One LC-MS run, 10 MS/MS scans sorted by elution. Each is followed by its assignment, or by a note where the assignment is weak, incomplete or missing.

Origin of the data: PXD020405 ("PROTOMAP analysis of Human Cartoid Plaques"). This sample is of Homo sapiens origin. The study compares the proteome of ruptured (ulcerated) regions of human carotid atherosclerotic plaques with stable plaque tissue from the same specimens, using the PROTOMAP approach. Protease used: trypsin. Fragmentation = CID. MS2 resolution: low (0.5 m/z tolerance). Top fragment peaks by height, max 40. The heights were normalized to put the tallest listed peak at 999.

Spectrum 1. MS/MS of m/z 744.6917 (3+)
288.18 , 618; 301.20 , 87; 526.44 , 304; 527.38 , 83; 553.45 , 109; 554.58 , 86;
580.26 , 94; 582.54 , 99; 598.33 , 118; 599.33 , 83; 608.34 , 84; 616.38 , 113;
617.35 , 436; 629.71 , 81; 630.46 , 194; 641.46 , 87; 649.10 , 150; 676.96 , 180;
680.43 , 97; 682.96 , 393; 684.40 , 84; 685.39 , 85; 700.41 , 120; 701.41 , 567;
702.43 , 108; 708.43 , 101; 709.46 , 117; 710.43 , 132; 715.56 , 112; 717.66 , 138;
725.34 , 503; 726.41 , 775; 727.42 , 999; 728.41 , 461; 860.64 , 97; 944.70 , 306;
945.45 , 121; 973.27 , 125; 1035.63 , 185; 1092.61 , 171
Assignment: no peptide assigned

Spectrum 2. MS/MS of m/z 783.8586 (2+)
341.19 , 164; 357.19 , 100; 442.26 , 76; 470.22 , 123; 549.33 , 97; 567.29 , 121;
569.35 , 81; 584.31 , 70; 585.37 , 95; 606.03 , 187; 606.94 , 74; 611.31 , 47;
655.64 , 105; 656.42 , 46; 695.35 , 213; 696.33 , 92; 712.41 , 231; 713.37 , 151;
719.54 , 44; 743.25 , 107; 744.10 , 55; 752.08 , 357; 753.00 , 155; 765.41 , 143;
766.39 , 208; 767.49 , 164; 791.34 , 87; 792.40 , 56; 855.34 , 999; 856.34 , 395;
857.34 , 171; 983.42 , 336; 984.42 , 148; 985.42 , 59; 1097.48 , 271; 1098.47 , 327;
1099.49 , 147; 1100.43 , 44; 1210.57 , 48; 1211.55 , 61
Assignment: AGEVINQPM(+15.99)M(+31.99)MAAR
Match probability: 0.20
Other possibilities: AGEVINQPMM(+31.99)M(+15.99)AAR (confidence 0.05); AGEVINQPM(+31.99)MM(+15.99)AAR (confidence 0.05)
Ion assignments (top candidate):
341.19 , 164 "none"; 357.19 , 100 "b(4)"; 442.26 , 76 "a(5)"; 470.22 , 123 "b(5)"; 549.33 , 97 "y(9) 2+"; 567.29 , 121 "b(6)-NH3";
569.35 , 81 "none"; 584.31 , 70 "b(6)"; 585.37 , 95 "none"; 606.03 , 187 "y(10) 2+"; 606.94 , 74 "none"; 611.31 , 47 "y(5)";
655.64 , 105 "y(11) 2+"; 656.42 , 46 "none"; 695.35 , 213 "b(7)-NH3"; 696.33 , 92 "b(7)-NH3 M+1"; 712.41 , 231 "b(7)"; 713.37 , 151 "none";
719.54 , 44 "none"; 743.25 , 107 "none"; 744.10 , 55 "none"; 752.08 , 357 "none"; 753.00 , 155 "none"; 765.41 , 143 "none";
766.39 , 208 "none"; 767.49 , 164 "none"; 791.34 , 87 "b(8)-H2O"; 792.40 , 56 "none"; 855.34 , 999 "y(7)"; 856.34 , 395 "y(7) M+1";
857.34 , 171 "none"; 983.42 , 336 "y(8)"; 984.42 , 148 "y(8) M+1"; 985.42 , 59 "none"; 1097.48 , 271 "y(9)"; 1098.47 , 327 "none";
1099.49 , 147 "none"; 1100.43 , 44 "none"; 1210.57 , 48 "y(10)"; 1211.55 , 61 "none"

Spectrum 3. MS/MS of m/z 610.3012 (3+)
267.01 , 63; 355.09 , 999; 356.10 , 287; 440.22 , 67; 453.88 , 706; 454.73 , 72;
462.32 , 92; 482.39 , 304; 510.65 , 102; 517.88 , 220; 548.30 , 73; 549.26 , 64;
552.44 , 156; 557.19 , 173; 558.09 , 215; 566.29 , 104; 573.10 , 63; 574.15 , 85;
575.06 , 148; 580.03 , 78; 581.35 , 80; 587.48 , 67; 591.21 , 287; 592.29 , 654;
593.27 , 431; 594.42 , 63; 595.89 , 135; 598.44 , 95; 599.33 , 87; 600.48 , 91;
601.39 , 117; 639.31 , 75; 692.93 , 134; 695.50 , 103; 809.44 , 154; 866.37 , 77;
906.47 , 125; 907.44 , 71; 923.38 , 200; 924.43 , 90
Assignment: VGP(+15.99)P(+15.99)GPSGNAGPP(+15.99)GPP(+15.99)GPAGK
Match probability: 0.30
Ion assignments:
267.01 , 63 "none"; 355.09 , 999 "none"; 356.10 , 287 "none"; 440.22 , 67 "b(5)"; 453.88 , 706 "y(10) 2+"; 454.73 , 72 "none";
462.32 , 92 "b(11) 2+"; 482.39 , 304 "y(11) 2+"; 510.65 , 102 "b(12) 2+"; 517.88 , 220 "y(12) 2+"; 548.30 , 73 "none"; 549.26 , 64 "none";
552.44 , 156 "none"; 557.19 , 173 "none"; 558.09 , 215 "none"; 566.29 , 104 "none"; 573.10 , 63 "none"; 574.15 , 85 "none";
575.06 , 148 "y(13) 2+"; 580.03 , 78 "none"; 581.35 , 80 "none"; 587.48 , 67 "none"; 591.21 , 287 "none"; 592.29 , 654 "none";
593.27 , 431 "none"; 594.42 , 63 "none"; 595.89 , 135 "b(14) 2+"; 598.44 , 95 "none"; 599.33 , 87 "none"; 600.48 , 91 "none";
601.39 , 117 "none"; 639.31 , 75 "y(7)"; 692.93 , 134 "none"; 695.50 , 103 "y(16) 2+"; 809.44 , 154 "y(9)"; 866.37 , 77 "b(10)";
906.47 , 125 "y(10)"; 907.44 , 71 "y(10) M+1"; 923.38 , 200 "b(11)"; 924.43 , 90 "b(11) M+1"

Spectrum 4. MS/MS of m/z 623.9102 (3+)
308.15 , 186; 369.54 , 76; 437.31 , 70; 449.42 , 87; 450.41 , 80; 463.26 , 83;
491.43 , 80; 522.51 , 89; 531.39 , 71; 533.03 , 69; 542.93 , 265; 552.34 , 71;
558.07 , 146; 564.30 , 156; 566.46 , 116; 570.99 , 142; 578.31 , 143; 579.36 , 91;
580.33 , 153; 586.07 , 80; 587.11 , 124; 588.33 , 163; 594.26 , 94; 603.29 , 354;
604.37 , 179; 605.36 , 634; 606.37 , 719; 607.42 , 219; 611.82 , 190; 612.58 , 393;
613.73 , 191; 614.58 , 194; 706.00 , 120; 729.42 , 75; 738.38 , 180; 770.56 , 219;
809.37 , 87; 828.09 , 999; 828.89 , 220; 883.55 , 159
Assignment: NTDEDKWGDAC(+71.04)DNC(+57.02)R
Match probability: 0.90
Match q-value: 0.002
Order not shown by the fragments: D5-W7, G8-D9, N13-R15
Ion assignments:
308.15 , 186 "none"; 369.54 , 76 "y(5) 2+"; 437.31 , 70 "none"; 449.42 , 87 "y(3)"; 450.41 , 80 "none"; 463.26 , 83 "none";
491.43 , 80 "y(8) 2+"; 522.51 , 89 "none"; 531.39 , 71 "b(9) 2+"; 533.03 , 69 "none"; 542.93 , 265 "none"; 552.34 , 71 "y(13) 3+";
558.07 , 146 "none"; 564.30 , 156 "y(4)"; 566.46 , 116 "none"; 570.99 , 142 "none"; 578.31 , 143 "none"; 579.36 , 91 "none";
580.33 , 153 "none"; 586.07 , 80 "y(14) 3+"; 587.11 , 124 "none"; 588.33 , 163 "none"; 594.26 , 94 "none"; 603.29 , 354 "none";
604.37 , 179 "none"; 605.36 , 634 "none"; 606.37 , 719 "none"; 607.42 , 219 "none"; 611.82 , 190 "none"; 612.58 , 393 "none";
613.73 , 191 "none"; 614.58 , 194 "none"; 706.00 , 120 "y(11) 2+"; 729.42 , 75 "none"; 738.38 , 180 "y(5)"; 770.56 , 219 "y(12) 2+";
809.37 , 87 "y(6)"; 828.09 , 999 "y(13) 2+"; 828.89 , 220 "none"; 883.55 , 159 "none"

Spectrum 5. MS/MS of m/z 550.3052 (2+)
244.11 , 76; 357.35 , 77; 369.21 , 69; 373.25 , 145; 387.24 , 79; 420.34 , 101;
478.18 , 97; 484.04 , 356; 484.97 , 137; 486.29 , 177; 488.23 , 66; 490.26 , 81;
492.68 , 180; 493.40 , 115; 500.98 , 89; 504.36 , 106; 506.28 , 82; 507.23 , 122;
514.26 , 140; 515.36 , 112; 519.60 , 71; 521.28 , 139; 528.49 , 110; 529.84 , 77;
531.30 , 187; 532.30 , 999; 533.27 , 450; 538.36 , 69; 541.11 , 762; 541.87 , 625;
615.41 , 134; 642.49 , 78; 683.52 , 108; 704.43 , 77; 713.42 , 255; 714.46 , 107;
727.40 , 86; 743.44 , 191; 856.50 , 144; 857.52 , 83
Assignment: N(+0.98)QLKELPEK
Match probability: 0.85
Other possibilities: NQ(+0.98)LKELPEK (confidence 0.15)
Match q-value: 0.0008
Order not shown by the fragments: N1-Q2, P7-K9
Ion assignments (top candidate):
244.11 , 76 "b(2)"; 357.35 , 77 "b(3)"; 369.21 , 69 "none"; 373.25 , 145 "y(3)"; 387.24 , 79 "none"; 420.34 , 101 "none";
478.18 , 97 "none"; 484.04 , 356 "none"; 484.97 , 137 "none"; 486.29 , 177 "y(4)"; 488.23 , 66 "none"; 490.26 , 81 "none";
492.68 , 180 "none"; 493.40 , 115 "none"; 500.98 , 89 "none"; 504.36 , 106 "none"; 506.28 , 82 "none"; 507.23 , 122 "none";
514.26 , 140 "none"; 515.36 , 112 "none"; 519.60 , 71 "none"; 521.28 , 139 "none"; 528.49 , 110 "none"; 529.84 , 77 "none";
531.30 , 187 "none"; 532.30 , 999 "none"; 533.27 , 450 "none"; 538.36 , 69 "none"; 541.11 , 762 "precursor-H2O 2+"; 541.87 , 625 "none";
615.41 , 134 "y(5)"; 642.49 , 78 "none"; 683.52 , 108 "none"; 704.43 , 77 "none"; 713.42 , 255 "none"; 714.46 , 107 "none";
727.40 , 86 "b(6)"; 743.44 , 191 "y(6)"; 856.50 , 144 "y(7)"; 857.52 , 83 "y(7) M+1"

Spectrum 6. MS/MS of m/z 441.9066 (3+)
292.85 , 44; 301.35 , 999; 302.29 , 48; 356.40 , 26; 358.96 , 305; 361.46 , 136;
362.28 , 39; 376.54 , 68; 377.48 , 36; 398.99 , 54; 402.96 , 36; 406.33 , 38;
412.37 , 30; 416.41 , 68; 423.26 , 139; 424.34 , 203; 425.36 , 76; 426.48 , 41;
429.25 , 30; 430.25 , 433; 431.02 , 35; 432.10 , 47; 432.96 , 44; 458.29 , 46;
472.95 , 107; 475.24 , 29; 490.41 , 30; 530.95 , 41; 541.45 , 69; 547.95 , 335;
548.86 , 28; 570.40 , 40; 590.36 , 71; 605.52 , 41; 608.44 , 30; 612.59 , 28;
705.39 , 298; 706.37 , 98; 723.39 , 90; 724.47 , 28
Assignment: ELHLDN(+0.98)NKLAR
Match probability: 0.65
Other possibilities: ELHLDNN(+0.98)KLAR (confidence 0.30)
Ion assignments (top candidate):
292.85 , 44 "none"; 301.35 , 999 "y(5) 2+"; 302.29 , 48 "none"; 356.40 , 26 "none"; 358.96 , 305 "y(6) 2+"; 361.46 , 136 "y(9) 3+";
362.28 , 39 "none"; 376.54 , 68 "none"; 377.48 , 36 "none"; 398.99 , 54 "none"; 402.96 , 36 "none"; 406.33 , 38 "none";
412.37 , 30 "none"; 416.41 , 68 "y(7) 2+"; 423.26 , 139 "none"; 424.34 , 203 "none"; 425.36 , 76 "none"; 426.48 , 41 "none";
429.25 , 30 "none"; 430.25 , 433 "none"; 431.02 , 35 "none"; 432.10 , 47 "none"; 432.96 , 44 "none"; 458.29 , 46 "none";
472.95 , 107 "y(8) 2+"; 475.24 , 29 "none"; 490.41 , 30 "none"; 530.95 , 41 "none"; 541.45 , 69 "y(9) 2+"; 547.95 , 335 "none";
548.86 , 28 "none"; 570.40 , 40 "none"; 590.36 , 71 "none"; 605.52 , 41 "none"; 608.44 , 30 "b(5)"; 612.59 , 28 "none";
705.39 , 298 "b(6)-H2O"; 706.37 , 98 "b(6)-H2O M+1"; 723.39 , 90 "b(6)"; 724.47 , 28 "b(6) M+1"

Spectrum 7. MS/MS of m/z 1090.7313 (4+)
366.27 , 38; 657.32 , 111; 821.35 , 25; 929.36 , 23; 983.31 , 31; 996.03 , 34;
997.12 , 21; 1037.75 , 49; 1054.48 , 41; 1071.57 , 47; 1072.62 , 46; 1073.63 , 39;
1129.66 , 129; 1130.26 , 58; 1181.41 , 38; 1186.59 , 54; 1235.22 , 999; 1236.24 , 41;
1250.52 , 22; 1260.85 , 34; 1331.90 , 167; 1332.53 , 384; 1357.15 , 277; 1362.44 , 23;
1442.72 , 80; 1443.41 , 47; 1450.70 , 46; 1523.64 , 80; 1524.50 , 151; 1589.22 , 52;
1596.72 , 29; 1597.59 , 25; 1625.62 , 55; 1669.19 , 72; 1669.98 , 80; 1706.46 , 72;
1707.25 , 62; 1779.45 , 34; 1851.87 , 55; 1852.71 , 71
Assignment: NPCHNGGLCEEISQEVRGDVFPSYTCTCLKGYAGNHCETK
Match probability: 0.60
Ion assignments:
366.27 , 38 "y(6) 2+"; 657.32 , 111 "none"; 821.35 , 25 "none"; 929.36 , 23 "none"; 983.31 , 31 "none"; 996.03 , 34 "none";
997.12 , 21 "none"; 1037.75 , 49 "none"; 1054.48 , 41 "none"; 1071.57 , 47 "none"; 1072.62 , 46 "none"; 1073.63 , 39 "none";
1129.66 , 129 "none"; 1130.26 , 58 "none"; 1181.41 , 38 "none"; 1186.59 , 54 "none"; 1235.22 , 999 "b(23) 2+"; 1236.24 , 41 "none";
1250.52 , 22 "b(12)-NH3"; 1260.85 , 34 "none"; 1331.90 , 167 "none"; 1332.53 , 384 "none"; 1357.15 , 277 "none"; 1362.44 , 23 "none";
1442.72 , 80 "none"; 1443.41 , 47 "none"; 1450.70 , 46 "none"; 1523.64 , 80 "none"; 1524.50 , 151 "y(14)"; 1589.22 , 52 "none";
1596.72 , 29 "none"; 1597.59 , 25 "none"; 1625.62 , 55 "none"; 1669.19 , 72 "none"; 1669.98 , 80 "b(31) 2+"; 1706.46 , 72 "none";
1707.25 , 62 "none"; 1779.45 , 34 "none"; 1851.87 , 55 "none"; 1852.71 , 71 "none"

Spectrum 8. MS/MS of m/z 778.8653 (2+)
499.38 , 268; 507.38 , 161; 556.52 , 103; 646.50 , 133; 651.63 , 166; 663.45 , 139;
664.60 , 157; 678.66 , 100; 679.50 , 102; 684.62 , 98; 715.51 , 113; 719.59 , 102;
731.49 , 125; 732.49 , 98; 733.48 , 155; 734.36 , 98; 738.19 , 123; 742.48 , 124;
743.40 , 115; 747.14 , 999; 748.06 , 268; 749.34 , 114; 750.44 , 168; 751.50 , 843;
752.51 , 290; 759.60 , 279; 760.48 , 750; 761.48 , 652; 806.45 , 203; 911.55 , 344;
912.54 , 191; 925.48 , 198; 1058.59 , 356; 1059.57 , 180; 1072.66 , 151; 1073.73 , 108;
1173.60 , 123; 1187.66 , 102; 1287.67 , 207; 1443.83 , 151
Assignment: unidentified

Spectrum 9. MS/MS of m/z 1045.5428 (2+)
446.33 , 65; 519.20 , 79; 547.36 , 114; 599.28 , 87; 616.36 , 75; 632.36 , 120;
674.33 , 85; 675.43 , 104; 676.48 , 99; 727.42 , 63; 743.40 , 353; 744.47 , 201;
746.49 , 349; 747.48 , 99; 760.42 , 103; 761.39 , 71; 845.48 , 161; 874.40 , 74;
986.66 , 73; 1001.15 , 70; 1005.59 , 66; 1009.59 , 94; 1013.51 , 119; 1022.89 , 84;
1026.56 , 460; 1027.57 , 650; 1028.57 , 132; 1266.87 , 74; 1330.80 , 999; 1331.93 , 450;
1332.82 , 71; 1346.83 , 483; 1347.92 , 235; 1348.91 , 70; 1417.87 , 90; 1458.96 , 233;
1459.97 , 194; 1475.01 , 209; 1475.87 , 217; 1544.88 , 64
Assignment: VAM(+31.99)ANIQPQM(+15.99)LVAGATSIAR
Match probability: 0.35
Ion assignments:
446.33 , 65 "y(4)"; 519.20 , 79 "b(5)"; 547.36 , 114 "y(5)"; 599.28 , 87 "none"; 616.36 , 75 "none"; 632.36 , 120 "b(6)";
674.33 , 85 "none"; 675.43 , 104 "y(7)"; 676.48 , 99 "none"; 727.42 , 63 "none"; 743.40 , 353 "b(7)-NH3"; 744.47 , 201 "b(7)-NH3 M+1";
746.49 , 349 "y(8)"; 747.48 , 99 "y(8) M+1"; 760.42 , 103 "b(7)"; 761.39 , 71 "none"; 845.48 , 161 "y(9)"; 874.40 , 74 "none";
986.66 , 73 "none"; 1001.15 , 70 "none"; 1005.59 , 66 "none"; 1009.59 , 94 "none"; 1013.51 , 119 "none"; 1022.89 , 84 "none";
1026.56 , 460 "none"; 1027.57 , 650 "none"; 1028.57 , 132 "none"; 1266.87 , 74 "none"; 1330.80 , 999 "y(13)"; 1331.93 , 450 "y(13) M+1";
1332.82 , 71 "none"; 1346.83 , 483 "none"; 1347.92 , 235 "none"; 1348.91 , 70 "none"; 1417.87 , 90 "none"; 1458.96 , 233 "y(14)";
1459.97 , 194 "y(14) M+1"; 1475.01 , 209 "none"; 1475.87 , 217 "none"; 1544.88 , 64 "none"

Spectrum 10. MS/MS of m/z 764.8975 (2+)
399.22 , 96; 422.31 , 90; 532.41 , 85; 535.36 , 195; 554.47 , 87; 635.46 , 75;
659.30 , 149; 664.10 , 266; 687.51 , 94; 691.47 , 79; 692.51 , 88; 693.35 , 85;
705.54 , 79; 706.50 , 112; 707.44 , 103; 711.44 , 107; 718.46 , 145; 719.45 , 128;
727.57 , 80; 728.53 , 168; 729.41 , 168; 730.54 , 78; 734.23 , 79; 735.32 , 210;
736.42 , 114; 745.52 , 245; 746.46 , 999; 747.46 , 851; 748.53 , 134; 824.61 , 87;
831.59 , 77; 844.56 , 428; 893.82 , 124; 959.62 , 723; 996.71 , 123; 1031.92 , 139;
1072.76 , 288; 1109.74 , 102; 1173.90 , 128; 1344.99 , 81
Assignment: PDDAVEALADSLGKK
Match probability: 0.90
Order not shown by the fragments: P1-D2, D3-A4, V5-A7, A9-D10, S11-K15
Ion assignments:
399.22 , 96 "b(4)"; 422.31 , 90 "none"; 532.41 , 85 "y(5)"; 535.36 , 195 "none"; 554.47 , 87 "none"; 635.46 , 75 "none";
659.30 , 149 "y(13) 2+"; 664.10 , 266 "none"; 687.51 , 94 "none"; 691.47 , 79 "none"; 692.51 , 88 "none"; 693.35 , 85 "none";
705.54 , 79 "none"; 706.50 , 112 "none"; 707.44 , 103 "none"; 711.44 , 107 "none"; 718.46 , 145 "y(7)"; 719.45 , 128 "none";
727.57 , 80 "none"; 728.53 , 168 "none"; 729.41 , 168 "none"; 730.54 , 78 "none"; 734.23 , 79 "none"; 735.32 , 210 "none";
736.42 , 114 "none"; 745.52 , 245 "none"; 746.46 , 999 "none"; 747.46 , 851 "none"; 748.53 , 134 "none"; 824.61 , 87 "none";
831.59 , 77 "y(8)"; 844.56 , 428 "none"; 893.82 , 124 "none"; 959.62 , 723 "none"; 996.71 , 123 "none"; 1031.92 , 139 "none";
1072.76 , 288 "none"; 1109.74 , 102 "none"; 1173.90 , 128 "none"; 1344.99 , 81 "none"